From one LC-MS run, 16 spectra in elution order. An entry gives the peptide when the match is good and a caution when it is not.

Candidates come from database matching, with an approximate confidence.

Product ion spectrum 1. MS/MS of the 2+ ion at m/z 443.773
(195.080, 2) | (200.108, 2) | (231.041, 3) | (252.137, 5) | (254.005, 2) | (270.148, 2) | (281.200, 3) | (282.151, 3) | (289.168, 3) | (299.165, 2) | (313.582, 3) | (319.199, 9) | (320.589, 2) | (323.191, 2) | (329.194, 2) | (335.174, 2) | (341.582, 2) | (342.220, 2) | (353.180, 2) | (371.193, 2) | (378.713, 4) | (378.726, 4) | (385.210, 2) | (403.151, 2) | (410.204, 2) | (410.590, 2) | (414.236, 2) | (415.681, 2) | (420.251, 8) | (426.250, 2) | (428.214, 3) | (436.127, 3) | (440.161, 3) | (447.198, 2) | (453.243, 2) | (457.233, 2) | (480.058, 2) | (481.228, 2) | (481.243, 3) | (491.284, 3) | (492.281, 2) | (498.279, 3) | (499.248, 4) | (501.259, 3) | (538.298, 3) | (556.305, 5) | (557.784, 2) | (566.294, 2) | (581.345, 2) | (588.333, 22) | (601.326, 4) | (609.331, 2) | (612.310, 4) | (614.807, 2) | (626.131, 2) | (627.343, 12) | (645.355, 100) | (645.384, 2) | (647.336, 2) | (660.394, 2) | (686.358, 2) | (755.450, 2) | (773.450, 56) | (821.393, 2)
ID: IKGPATTAK (confident, 99%)
Assigned peaks:
281.200 b3-H2O
319.199 y3
371.193 int PATT
378.713 y8-NH3 2+
420.251 y4
491.284 y5
588.333 y6
627.343 y7-H2O
645.355 y7
755.450 y8-H2O
773.450 y8

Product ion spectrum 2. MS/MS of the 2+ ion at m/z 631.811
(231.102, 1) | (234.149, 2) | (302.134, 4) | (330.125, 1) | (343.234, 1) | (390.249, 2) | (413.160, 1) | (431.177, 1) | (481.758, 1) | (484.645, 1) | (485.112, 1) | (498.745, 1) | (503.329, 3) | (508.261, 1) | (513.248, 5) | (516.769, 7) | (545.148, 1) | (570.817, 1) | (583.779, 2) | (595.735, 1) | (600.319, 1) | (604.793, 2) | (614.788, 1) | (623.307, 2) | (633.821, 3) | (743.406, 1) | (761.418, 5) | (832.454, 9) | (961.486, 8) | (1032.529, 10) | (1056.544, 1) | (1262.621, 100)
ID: TEAEAEELRKS (confident, 99%)
Assigned peaks:
231.102 b2
234.149 y2
302.134 b3
390.249 y3
413.160 b4-H2O
431.177 b4
503.329 y4
508.261 y9-NH3 2+
516.769 y9 2+
623.307 p-NH3 2+
743.406 y6-H2O
761.418 y6
832.454 y7
961.486 y8
1032.529 y9
1262.621 p

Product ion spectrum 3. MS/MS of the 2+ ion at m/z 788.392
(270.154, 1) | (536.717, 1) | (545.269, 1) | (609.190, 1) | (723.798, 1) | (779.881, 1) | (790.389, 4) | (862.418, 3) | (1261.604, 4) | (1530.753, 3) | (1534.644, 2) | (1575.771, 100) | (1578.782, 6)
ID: WKGENVATSEVAER (possible, 60%)
Assigned peaks:
779.881 p-NH3 2+
862.418 y8
1261.604 y12
1575.771 p

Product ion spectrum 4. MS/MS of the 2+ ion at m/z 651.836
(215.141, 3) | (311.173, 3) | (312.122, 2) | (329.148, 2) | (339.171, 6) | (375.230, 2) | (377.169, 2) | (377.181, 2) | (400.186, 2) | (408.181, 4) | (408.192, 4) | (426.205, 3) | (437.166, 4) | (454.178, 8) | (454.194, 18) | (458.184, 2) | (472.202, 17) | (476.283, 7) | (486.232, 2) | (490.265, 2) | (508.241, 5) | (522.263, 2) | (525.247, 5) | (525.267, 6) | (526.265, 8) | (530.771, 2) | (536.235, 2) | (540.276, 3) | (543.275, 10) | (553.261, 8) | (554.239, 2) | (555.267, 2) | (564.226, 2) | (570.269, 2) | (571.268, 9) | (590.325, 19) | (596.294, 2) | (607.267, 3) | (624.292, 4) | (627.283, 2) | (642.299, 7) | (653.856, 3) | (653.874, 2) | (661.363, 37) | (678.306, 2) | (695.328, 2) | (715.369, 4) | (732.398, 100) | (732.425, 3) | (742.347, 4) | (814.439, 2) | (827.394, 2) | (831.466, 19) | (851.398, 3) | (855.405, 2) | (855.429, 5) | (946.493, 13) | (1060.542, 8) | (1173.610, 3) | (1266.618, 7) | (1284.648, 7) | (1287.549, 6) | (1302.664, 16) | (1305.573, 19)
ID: ELNDVAANTTVR (confident, 99%)
Assigned peaks:
215.141 a2
339.171 b3-H2O
375.230 y3
454.194 b4-H2O
472.202 b4
476.283 y4
522.263 y10-NH3 2+
530.771 y10 2+
543.275 a5
553.261 b5-H2O
554.239 b5-NH3
571.268 b5
590.325 y5
624.292 b6-H2O
642.299 b6
661.363 y6
695.328 b7-H2O
715.369 y7-NH3
732.398 y7
814.439 y8-NH3
827.394 b8
831.466 y8
946.493 y9
1060.542 y10
1173.610 y11
1302.664 p

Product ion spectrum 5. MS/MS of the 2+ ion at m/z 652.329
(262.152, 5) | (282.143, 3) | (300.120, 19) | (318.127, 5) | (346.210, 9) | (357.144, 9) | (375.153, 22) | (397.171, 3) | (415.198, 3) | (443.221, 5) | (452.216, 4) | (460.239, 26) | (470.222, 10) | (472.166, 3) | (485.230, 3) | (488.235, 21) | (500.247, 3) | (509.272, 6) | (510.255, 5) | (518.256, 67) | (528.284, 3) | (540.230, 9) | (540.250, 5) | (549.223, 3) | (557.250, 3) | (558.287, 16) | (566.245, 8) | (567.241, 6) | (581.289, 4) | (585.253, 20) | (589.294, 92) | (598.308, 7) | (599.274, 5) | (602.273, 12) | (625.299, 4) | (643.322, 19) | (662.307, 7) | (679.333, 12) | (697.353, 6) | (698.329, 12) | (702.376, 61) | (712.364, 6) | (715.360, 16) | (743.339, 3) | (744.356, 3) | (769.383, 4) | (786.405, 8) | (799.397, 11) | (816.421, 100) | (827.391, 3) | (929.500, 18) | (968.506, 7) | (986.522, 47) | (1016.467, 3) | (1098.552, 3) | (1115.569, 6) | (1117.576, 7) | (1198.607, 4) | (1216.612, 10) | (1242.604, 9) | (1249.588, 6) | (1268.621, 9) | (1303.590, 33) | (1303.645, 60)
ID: STEGLNLAGDGAAK (confident, 99%)
Assigned peaks:
300.120 b3-H2O
318.127 b3
346.210 y4
357.144 b4-H2O
375.153 b4
443.221 y5-H2O
460.239 a5
470.222 b5-H2O
488.235 b5
500.247 y6-H2O
518.256 y6
558.287 y12 2+
585.253 b6-NH3
589.294 y7
602.273 b6
643.322 p-H2O 2+
697.353 b7-H2O
698.329 b7-NH3
702.376 y8
715.360 b7
769.383 b8-NH3
786.405 b8
799.397 y9-NH3
816.421 y9
929.500 y10
968.506 y11-H2O
986.522 y11
1098.552 y12-NH3
1115.569 y12
1198.607 y13-H2O
1216.612 y13
1303.645 p

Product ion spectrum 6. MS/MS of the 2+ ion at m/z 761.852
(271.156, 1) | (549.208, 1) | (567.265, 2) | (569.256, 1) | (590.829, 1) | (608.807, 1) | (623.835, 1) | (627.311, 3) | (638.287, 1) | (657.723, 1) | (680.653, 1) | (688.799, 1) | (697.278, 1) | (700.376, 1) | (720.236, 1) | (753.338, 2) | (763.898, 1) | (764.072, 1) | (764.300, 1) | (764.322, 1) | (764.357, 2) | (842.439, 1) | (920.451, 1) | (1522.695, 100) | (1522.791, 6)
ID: NRGDIAVDDASMMK (probable, 90%)
Assigned peaks:
271.156 b2
567.265 y5
627.311 b6
688.799 b13 2+
753.338 p-NH3 2+
1522.695 p

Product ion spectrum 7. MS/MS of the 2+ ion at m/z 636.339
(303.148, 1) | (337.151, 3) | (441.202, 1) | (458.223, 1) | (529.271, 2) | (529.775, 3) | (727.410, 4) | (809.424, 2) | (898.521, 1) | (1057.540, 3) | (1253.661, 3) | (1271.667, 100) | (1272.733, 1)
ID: [Acetyl]-TLSGGLSRPGER (possible, 60%)
Assigned peaks:
441.202 y4-NH3
458.223 b5
1271.667 p

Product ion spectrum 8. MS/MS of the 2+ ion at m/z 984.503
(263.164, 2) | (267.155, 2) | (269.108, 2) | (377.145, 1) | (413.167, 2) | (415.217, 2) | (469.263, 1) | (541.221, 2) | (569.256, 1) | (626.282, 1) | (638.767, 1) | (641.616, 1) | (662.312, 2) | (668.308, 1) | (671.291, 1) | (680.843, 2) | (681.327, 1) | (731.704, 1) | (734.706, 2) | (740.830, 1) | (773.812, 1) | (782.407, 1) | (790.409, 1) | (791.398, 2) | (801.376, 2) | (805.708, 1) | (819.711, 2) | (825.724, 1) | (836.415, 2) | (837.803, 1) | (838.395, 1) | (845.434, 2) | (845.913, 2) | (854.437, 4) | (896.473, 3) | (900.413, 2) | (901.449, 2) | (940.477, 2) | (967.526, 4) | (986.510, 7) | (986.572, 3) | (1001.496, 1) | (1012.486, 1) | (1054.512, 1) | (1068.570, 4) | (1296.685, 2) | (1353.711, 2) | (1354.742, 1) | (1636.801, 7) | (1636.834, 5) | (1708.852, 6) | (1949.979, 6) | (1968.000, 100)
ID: FLAGPEGEVTATVGSYNKK (confident, 99%)
Assigned peaks:
790.409 y15 2+
801.376 b8
845.434 y17-H2O 2+
845.913 y17-NH3 2+
854.437 y17 2+
896.473 y8
967.526 y9
1001.496 b10
1054.512 b11-H2O
1068.570 y10
1296.685 y12
1353.711 y13
1636.801 y16

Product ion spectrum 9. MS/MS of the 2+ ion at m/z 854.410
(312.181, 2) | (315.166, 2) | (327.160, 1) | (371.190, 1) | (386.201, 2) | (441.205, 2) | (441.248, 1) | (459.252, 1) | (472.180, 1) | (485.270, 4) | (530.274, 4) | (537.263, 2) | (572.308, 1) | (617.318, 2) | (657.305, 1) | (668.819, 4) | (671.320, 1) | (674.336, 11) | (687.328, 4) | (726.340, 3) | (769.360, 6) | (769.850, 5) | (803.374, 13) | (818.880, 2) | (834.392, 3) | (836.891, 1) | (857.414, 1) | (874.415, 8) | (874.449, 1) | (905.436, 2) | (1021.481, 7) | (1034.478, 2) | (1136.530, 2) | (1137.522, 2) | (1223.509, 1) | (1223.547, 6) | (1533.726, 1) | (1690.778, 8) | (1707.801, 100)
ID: AVSNLSDFAEGSAFHR (confident, 99%)
Assigned peaks:
312.181 y2
315.166 int SNL
459.252 y3
485.270 b5
530.274 y4
572.308 b6
617.318 y5
657.305 y6-NH3
668.819 y12 2+
674.336 y6
687.328 b7
769.360 y14 2+
803.374 y7
818.880 y15 2+
834.392 b8
874.415 y8
905.436 b9
1021.481 y9
1034.478 b10
1136.530 y10
1223.547 y11
1533.726 b15
1707.801 p

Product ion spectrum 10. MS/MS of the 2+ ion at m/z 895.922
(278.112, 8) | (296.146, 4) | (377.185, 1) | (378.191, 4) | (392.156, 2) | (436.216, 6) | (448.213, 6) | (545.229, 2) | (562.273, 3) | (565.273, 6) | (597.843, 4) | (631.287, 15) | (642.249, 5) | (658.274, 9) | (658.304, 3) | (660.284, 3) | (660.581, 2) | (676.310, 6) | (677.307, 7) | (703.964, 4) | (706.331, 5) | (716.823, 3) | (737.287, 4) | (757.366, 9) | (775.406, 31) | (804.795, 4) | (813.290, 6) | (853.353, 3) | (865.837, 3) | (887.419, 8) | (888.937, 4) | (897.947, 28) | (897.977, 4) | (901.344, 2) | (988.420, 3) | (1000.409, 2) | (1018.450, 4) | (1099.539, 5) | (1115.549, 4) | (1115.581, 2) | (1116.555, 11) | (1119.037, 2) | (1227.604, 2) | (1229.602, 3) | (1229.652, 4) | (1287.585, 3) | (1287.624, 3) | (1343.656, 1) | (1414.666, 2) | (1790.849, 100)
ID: YNVAGGNPDGAPLFNER (probable, 90%)
Assigned peaks:
278.112 b2
377.185 b3
448.213 b4
545.229 b6-NH3
562.273 b6
565.273 y4
658.304 b7-H2O
676.310 b7
757.366 y15 2+
775.406 y6
887.419 p-NH3 2+
1115.549 y10
1229.602 y11
1343.656 y13
1414.666 y14
1790.849 p

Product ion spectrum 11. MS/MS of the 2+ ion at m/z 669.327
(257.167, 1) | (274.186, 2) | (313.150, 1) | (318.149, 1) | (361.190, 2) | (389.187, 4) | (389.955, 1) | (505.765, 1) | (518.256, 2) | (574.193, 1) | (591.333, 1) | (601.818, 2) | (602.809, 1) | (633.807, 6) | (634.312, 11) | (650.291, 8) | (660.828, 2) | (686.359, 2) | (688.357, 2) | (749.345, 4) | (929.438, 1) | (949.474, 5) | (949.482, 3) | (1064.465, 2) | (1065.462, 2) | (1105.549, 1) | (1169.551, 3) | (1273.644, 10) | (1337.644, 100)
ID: APGYSLVNM[Oxidation]DVR (probable, 90%)
Assigned peaks:
274.186 y2
633.807 y11 2+
650.291 y5
688.357 b7
949.474 y8
1064.465 b10
1065.462 b10 isotope
1169.551 y10
1337.644 p

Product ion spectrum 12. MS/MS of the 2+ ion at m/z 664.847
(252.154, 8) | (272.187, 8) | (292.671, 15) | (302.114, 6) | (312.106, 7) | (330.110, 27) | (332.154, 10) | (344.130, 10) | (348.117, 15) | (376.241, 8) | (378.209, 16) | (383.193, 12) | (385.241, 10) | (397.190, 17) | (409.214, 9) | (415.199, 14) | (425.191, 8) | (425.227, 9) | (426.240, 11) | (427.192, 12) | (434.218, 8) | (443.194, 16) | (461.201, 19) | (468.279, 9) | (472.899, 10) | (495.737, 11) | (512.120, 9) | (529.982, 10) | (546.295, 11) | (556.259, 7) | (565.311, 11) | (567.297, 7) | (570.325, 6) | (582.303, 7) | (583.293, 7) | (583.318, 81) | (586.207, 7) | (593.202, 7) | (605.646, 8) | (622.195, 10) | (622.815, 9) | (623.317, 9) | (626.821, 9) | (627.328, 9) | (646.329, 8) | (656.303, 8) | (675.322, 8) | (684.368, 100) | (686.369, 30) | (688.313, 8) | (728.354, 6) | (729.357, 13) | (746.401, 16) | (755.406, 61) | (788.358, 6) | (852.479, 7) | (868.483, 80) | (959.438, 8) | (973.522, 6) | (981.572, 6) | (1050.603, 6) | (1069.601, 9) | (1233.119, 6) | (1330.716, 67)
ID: EMSIIATPPVDR (probable, 90%)
Assigned peaks:
330.110 b3-H2O
348.117 b3
378.209 y7 2+
385.241 int SIIA
426.240 y8-NH3 2+
443.194 b4-H2O
461.201 b4
565.311 y5-H2O
583.318 y5
627.328 b6-H2O
684.368 y6
728.354 b7-H2O
755.406 y7
868.483 y8
981.572 y9
1050.603 y10-H2O

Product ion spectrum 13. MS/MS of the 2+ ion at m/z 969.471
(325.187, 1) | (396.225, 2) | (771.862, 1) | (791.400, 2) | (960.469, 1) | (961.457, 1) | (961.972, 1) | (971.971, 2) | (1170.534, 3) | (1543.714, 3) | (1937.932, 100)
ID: APNLPQFYSEGASVSNTR (possible, 60%)
Assigned peaks:
396.225 b4
771.862 y14 2+
791.400 y8
960.469 p-H2O 2+
1170.534 y11
1937.932 p

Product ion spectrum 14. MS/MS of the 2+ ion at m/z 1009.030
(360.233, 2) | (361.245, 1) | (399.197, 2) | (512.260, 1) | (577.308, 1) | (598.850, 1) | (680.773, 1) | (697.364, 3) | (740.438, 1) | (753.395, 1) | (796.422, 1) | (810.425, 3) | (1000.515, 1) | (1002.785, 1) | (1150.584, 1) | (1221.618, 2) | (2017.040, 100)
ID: AGAAGALGGAVAAGQEYIEGRK (probable, 90%)
Assigned peaks:
360.233 y3
399.197 b6
697.364 b10
753.395 y15 2+
796.422 b11
1000.515 p-NH3 2+
1150.584 y10
1221.618 y11
2017.040 p

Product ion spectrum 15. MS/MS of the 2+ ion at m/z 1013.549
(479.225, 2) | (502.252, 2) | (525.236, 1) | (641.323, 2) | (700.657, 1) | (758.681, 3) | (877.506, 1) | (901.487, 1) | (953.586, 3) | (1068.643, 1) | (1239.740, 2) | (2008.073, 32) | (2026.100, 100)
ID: QPSQTVFGIDKPLIETPR (possible, 60%)
Assigned peaks:
502.252 y4
525.236 b5-NH3
641.323 b6
953.586 y8
2026.100 p

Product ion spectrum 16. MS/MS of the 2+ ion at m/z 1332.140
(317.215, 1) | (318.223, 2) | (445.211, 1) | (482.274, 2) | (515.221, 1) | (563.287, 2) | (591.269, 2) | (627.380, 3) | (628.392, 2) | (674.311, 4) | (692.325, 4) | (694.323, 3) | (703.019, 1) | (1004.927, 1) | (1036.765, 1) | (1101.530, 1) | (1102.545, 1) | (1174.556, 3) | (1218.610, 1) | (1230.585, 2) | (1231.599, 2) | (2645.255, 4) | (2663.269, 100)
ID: DISFGATPTDIIDSPFDDEPGGVGLK (probable, 90%)
Assigned peaks:
317.215 y3
445.211 b4-H2O
591.269 b6
627.380 y7
674.311 b7-H2O
692.325 b7
1174.556 y23 2+
1230.585 y12
1231.599 b12

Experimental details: Sampled organism(s): Caulobacter vibrioides NA1000. The sample: strain: NA1000; medium: PYE. The sample was digested using trypsin. Note that the instrument was timsTOF Pro.